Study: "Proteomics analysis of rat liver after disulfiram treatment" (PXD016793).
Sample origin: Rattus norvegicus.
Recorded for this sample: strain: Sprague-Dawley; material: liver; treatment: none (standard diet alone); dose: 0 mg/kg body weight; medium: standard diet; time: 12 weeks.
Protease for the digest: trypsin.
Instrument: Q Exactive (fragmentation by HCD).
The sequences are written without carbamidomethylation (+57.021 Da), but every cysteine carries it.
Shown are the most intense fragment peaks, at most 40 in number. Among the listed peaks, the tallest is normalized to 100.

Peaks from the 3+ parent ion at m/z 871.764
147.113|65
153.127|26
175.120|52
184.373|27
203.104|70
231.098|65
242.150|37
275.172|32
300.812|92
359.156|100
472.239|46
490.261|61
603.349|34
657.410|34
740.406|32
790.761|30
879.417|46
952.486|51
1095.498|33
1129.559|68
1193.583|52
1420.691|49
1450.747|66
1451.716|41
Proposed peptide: TEQLQAHATNVGSFLM[+15.9949]EHLSQQK
Posterior probability: 99%
Mods: oxidation on M16 | Chemical formula: C111H177N33O38S | Calculated monoisotopic mass: 2612.2653 Da | Intensity explained: 67% | Precursor neutral mass: 2612.270 Da | Residues whose order the peaks leave open: T1-E2, Q5-A8, T9-V11, G12-F14, L15-E17, S20-Q21
Peak assignments:
359.156	b3
203.104	a2
1129.559	y9
231.098	b2
147.113	y1
490.261	y4
1193.583	b11
952.486	y8-CH4SO
1420.691	y12
472.239	b4
879.417	b8
242.150	internal QL
603.349	y5
740.406	y6
275.172	y2